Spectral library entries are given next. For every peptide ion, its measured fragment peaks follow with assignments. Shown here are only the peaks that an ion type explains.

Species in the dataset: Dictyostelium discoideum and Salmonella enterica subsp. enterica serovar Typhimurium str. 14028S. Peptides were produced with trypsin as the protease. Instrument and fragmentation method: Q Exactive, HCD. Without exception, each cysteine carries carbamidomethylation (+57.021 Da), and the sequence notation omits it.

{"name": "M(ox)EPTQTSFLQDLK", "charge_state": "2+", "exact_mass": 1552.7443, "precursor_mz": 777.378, "m_z": [101.071,120.080,129.102,130.086,147.112,171.112,199.107,249.089,259.074,260.196,277.084,309.155,327.165,357.176,375.224,503.281,616.365,630.335,630.830,639.338,763.436,850.462,951.511,1062.545,1079.573,1180.618,1277.670], "height": [163,262,265,163,413,301,291,999,446,380,589,223,235,128,241,260,217,170,207,705,211,436,703,191,285,273,919], "annotation": ["immonium Q","immonium F","y1-H2O","y1-NH3","y1","internal-PT-CO","internal-PT","a2","b2-H2O","y2","b2","internal-PTQ-H2O","internal-PTQ","internal-LQD","y3","y4","y5","y11-H2O 2+","y11-NH3 2+","y11 2+","y6","y7","y8","y9-NH3","y9","y10","y11"]}
Conf.: 0.99

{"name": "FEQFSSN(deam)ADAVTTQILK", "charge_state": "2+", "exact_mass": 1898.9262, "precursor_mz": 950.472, "m_z": [101.071,120.081,129.102,130.085,147.112,173.127,201.122,240.096,249.122,258.106,260.196,277.116,373.282,405.174,602.382,703.424,802.500,803.394,988.554,1261.653,1348.671,1495.738], "height": [580,999,336,113,401,129,140,114,463,177,141,448,110,744,180,525,155,126,174,368,593,347], "annotation": ["immonium Q","immonium F","y1-H2O","y1-NH3","y1","internal-VT-CO","internal-VT","internal-EQ-H2O","a2","internal-EQ","y2","b2","y3","b3","y5","y6","y7","y15-H2O 2+","y9","y12","y13","y14"]}
Conf.: 0.95